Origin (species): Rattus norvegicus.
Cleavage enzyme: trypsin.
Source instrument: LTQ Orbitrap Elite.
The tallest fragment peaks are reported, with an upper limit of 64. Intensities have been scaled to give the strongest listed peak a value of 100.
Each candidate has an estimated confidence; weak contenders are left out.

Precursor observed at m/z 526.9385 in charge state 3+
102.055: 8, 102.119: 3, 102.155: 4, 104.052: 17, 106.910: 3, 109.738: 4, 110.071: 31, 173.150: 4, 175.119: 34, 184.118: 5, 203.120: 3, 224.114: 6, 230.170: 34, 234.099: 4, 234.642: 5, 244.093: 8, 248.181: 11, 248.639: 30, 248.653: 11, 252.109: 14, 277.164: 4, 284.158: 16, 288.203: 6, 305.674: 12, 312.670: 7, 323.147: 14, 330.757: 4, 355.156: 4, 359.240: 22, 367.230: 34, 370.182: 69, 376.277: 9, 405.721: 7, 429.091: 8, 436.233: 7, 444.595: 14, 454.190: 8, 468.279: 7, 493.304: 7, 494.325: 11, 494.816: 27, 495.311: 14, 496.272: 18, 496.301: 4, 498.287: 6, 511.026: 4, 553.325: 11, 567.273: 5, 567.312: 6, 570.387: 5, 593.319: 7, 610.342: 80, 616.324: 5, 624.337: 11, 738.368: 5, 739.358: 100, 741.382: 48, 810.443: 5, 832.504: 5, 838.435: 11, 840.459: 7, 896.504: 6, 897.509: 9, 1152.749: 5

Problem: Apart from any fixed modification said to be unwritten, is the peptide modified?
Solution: Yes, the peptide has a TMT 6/10/11-plex tag on the N-terminus.

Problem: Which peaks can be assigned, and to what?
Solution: 102.055 imm E | 104.052 imm M | 110.071 imm H | 175.119 y1 | 184.118 b1²⁺ | 230.170 cleaved tag | 244.093 int(AGD) | 248.639 b2²⁺ | 248.653 y4²⁺ | 252.109 int(GGH) | 277.164 y5²⁺ | 284.158 b3²⁺ | 288.203 y2 | 305.674 y6²⁺ | 312.670 b4²⁺ | 323.147 int(GGHA) | 359.240 y3 | 367.230 b1 | 370.182 b5²⁺ | 468.279 a2 | 496.272 b2 | 496.301 y4 | 553.325 y5 | 567.312 b3 | 593.319 y6-NH3 | 610.342 y6 | 624.337 b4 | 739.358 b5 | 741.382 y7 | 840.459 y8

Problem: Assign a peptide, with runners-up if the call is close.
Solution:
#1 (+229.16)-HEAGDVMGGHAIR (99%)

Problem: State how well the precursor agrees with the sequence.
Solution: Referenced to the computed m/z of 526.9385, the error is +0.1 ppm.

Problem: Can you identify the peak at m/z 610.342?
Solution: The ion y6 accounts for m/z 610.342: the last 6 residues (GGHAIR), charge 1+.